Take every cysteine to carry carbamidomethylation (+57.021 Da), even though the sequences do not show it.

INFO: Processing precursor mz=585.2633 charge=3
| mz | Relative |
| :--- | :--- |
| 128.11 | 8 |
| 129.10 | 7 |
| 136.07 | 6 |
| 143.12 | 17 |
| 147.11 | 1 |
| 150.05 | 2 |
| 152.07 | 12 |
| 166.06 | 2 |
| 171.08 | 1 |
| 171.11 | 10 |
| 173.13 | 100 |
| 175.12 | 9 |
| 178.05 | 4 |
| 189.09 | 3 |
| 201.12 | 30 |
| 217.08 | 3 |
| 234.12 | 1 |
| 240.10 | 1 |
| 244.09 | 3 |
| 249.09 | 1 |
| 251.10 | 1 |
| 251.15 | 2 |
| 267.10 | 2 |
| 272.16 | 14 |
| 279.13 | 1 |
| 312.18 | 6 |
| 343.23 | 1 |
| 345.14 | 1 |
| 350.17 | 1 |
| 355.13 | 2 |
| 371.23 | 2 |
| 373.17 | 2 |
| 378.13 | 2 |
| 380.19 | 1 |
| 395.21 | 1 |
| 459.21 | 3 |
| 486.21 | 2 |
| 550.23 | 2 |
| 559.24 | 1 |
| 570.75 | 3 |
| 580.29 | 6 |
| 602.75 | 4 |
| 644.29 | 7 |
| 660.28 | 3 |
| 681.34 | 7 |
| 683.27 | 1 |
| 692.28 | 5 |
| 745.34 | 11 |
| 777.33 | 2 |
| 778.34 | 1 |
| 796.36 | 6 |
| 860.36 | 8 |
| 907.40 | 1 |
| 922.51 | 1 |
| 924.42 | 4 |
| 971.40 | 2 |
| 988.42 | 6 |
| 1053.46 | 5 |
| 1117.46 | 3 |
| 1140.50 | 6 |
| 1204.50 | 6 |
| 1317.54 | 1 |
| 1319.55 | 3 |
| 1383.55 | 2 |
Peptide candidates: {"TVAVYSEQDTGQM(+31.99)HR": 0.40}
Neutral mass: 1752.768 Da
Fragment matches:
m/z 175.12: y1
m/z 312.18: y2
m/z 660.28: y5
m/z 1383.55: y11
m/z 692.28: y11²⁺
m/z 777.33: y13²⁺
m/z 201.12: b2
m/z 272.16: b3
m/z 371.23: b4
m/z 683.27: y11-H2O²⁺
m/z 173.13: a2
m/z 343.23: a4
m/z 143.12: int. VA-CO
m/z 171.11: int. VA
m/z 189.09: int. SE-CO
m/z 217.08: int. SE
m/z 244.09: int. QD
m/z 251.10: int. YS
m/z 345.14: int. SEQ
m/z 350.17: int. VYS
m/z 136.07: imm(Y)

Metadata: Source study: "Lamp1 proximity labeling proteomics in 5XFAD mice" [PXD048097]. The biological source of the sample is Mus musculus. Conditions of this sample: treatment: proximity labeling with Lamp1 bait. The peptides come from proteins digested with trypsin. Instrument and fragmentation method: Q Exactive, HCD.